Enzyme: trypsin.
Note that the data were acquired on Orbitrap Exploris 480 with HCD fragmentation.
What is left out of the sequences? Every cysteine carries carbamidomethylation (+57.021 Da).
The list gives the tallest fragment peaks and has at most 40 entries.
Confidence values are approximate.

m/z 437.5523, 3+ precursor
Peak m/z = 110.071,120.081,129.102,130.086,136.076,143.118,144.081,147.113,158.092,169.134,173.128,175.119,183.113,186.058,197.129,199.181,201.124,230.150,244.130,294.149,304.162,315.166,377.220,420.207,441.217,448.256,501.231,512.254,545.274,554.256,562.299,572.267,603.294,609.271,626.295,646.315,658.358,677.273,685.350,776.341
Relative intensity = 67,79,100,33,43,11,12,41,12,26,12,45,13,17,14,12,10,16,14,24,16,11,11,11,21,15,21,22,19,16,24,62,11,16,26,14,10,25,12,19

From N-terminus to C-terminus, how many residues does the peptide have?
Number of residues: 12.

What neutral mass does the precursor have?
Taking the proton mass 1.00728 off the m/z and then multiplying by 3 gives 1309.635 Da.

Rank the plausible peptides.
KDAEGALNAFM[Oxidation]K
Conf.: 0.99

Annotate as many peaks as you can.
147.11 -> y1, 294.15 -> y2, 441.22 -> y3, 512.25 -> y4, 626.30 -> y5, 244.13 -> b2, 315.17 -> b3, 501.23 -> b5, 572.27 -> b6, 685.35 -> b7, 129.10 -> y1-H2O, 130.09 -> y1-NH3, 230.15 -> y2-CH4SO, 377.22 -> y3-CH4SO, 448.26 -> y4-CH4SO, 562.30 -> y5-CH4SO, 609.27 -> y5-NH3, 554.26 -> b6-H2O, 120.08 -> immonium F

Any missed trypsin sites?
The peptide has 1, after K1.

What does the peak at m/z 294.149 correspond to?
The ion y2 accounts for m/z 294.149: the last 2 residues (MK), charge 1+.